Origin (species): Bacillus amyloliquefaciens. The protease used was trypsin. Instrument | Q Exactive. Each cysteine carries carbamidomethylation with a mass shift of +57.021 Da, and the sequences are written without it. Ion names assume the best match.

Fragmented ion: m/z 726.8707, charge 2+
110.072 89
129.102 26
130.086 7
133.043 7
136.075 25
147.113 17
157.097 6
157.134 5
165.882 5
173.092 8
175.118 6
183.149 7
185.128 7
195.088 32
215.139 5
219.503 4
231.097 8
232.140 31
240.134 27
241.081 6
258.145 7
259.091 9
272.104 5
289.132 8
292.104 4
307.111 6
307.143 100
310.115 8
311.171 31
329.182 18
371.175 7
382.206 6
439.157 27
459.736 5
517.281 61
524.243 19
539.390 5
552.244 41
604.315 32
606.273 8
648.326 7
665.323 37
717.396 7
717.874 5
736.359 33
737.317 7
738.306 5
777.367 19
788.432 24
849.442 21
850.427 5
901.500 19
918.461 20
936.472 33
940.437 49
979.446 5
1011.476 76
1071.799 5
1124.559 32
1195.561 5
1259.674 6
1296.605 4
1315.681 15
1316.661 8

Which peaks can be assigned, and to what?
a2 129.102 | imm. Y 136.075 | b2 157.097 | y1 175.118 | y2 232.140 | b3-H2O 240.134 | b3 258.145 | b4-H2O 311.171 | b4 329.182 | y6 648.326 | y7 777.367 | y8 940.437 | y9 1011.476 | y10 1124.559

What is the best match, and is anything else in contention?
  GVTAIAYETVTDGR (confidence 0.99)

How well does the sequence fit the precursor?
Expected m/z 726.8701; deviation +0.8 ppm.

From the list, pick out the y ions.
y1, y2, y6, y7, y8, y9 and y10.